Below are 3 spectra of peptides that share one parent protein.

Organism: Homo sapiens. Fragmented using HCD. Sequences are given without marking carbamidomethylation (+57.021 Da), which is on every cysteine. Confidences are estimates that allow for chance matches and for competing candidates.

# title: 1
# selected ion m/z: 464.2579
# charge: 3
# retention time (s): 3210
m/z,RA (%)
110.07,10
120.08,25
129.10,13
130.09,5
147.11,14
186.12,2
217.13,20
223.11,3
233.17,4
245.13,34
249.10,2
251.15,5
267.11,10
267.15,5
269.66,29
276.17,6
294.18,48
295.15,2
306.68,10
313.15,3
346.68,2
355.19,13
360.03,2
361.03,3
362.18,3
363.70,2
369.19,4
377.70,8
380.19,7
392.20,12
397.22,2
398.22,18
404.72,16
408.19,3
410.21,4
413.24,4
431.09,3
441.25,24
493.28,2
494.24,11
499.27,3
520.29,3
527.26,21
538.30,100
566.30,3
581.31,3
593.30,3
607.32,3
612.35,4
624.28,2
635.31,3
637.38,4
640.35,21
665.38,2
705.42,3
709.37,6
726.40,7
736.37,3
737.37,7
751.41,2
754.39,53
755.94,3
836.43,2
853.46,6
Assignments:
y1 147.11
y2 294.18
y3 441.25
y4 538.30
y4^2 269.66
y5 637.38
y6 751.41
b3 398.22
b4 527.26
b5 640.35
b6 754.39
b6^2 377.70
b7 853.46
y1-H2O 129.10
y1-NH3 130.09
y2-H2O 276.17
y4-H2O 520.29
b6-H2O 736.37
b6-NH3 737.37
b6-NH3^2 369.19
b7-NH3 836.43
a2 233.17
a4 499.27
a5 612.35
a6 726.40
int(PF-CO) 217.13
int(PF) 245.13
int(HE-H2O) 249.10
int(LH) 251.15
int(HE) 267.11
int(FF-CO) 267.15
int(FF) 295.15
int(LHE-H2O) 362.18
int(LHE) 380.19
int(PFF) 392.20
int(LHEL) 493.28
int(HELN) 494.24
imm H 110.07
imm F 120.08
ID: FLHELNVPFFK
Chance of being right: 99%

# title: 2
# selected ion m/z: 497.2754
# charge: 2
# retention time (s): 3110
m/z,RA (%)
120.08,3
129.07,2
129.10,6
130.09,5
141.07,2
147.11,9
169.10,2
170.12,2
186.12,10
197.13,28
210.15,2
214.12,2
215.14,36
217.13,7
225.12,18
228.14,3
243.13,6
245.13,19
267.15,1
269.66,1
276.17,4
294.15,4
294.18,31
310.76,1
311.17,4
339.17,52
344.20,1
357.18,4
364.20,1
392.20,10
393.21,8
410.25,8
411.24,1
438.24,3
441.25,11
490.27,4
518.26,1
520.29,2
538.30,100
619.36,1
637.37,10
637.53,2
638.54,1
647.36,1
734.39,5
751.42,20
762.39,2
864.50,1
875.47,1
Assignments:
y1 147.11
y2 294.18
y3 441.25
y4 538.30
y4^2 269.66
y5 637.37
y6 751.42
y7 864.50
b2 243.13
b3 357.18
y1-H2O 129.10
y1-NH3 130.09
y2-H2O 276.17
y4-H2O 520.29
y6-NH3 734.39
b2-H2O 225.12
b3-H2O 339.17
b4-H2O 438.24
a2 215.14
int(NV-CO) 186.12
int(VP) 197.13
int(NV) 214.12
int(PF-CO) 217.13
int(LN) 228.14
int(PF) 245.13
int(NVP) 311.17
int(VPF) 344.20
int(PFF) 392.20
imm F 120.08
ID: ELNVPFFK
Chance of being right: 99%

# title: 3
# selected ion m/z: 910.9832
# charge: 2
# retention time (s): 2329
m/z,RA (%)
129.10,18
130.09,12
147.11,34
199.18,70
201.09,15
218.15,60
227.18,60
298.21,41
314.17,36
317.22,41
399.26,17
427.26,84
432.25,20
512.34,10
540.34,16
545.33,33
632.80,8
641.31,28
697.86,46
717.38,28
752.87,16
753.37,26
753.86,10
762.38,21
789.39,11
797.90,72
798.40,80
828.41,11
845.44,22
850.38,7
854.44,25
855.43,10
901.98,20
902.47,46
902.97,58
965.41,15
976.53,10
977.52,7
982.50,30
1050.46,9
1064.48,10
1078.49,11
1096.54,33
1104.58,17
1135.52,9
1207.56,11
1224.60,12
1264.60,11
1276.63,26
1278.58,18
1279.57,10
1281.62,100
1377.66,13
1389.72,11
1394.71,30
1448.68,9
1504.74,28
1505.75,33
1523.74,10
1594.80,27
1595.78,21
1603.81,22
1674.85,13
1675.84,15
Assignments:
y1 147.11
y2 218.15
y3 317.22
y4 432.25
y5 545.33
y7 717.38
y8 845.44
y9 982.50
y10 1096.54
y11 1224.60
y12 1281.62
y12^2 641.31
y13 1394.71
y13^2 697.86
y14 1523.74
y14^2 762.38
y15 1594.80
y15^2 797.90
y16^2 854.44
b2 227.18
b3 298.21
b4 427.26
b5 540.34
b10 1104.58
b12 1276.63
b13 1389.72
b14 1504.74
b14^2 752.87
b15 1603.81
b16 1674.85
y1-H2O 129.10
y1-NH3 130.09
y8-NH3 828.41
y11-NH3 1207.56
y12-NH3 1264.60
y12-NH3^2 632.80
y14-H2O 1505.75
y14-H2O^2 753.37
y14-NH3^2 753.86
y15-NH3^2 789.39
a2 199.18
a4 399.26
a5 512.34
prec-H2O^2 901.98
prec-NH3^2 902.47
int(AE) 201.09
int(IAE) 314.17
y15^2+i 798.40
prec-NH3^2+i 902.97
ID: IIAEIGQNHQGDLDVAK
Chance of being right: 99%

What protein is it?
N-acetylneuraminate-9-phosphate synthase (NANS, Q9NR45).

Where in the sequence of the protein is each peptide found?
IIAEIGQNHQGDLDVAK (21-37), FLHELNVPFFK (121-131), ELNVPFFK (124-131).

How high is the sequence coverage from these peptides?
They cover 28 of 359 residues (8%).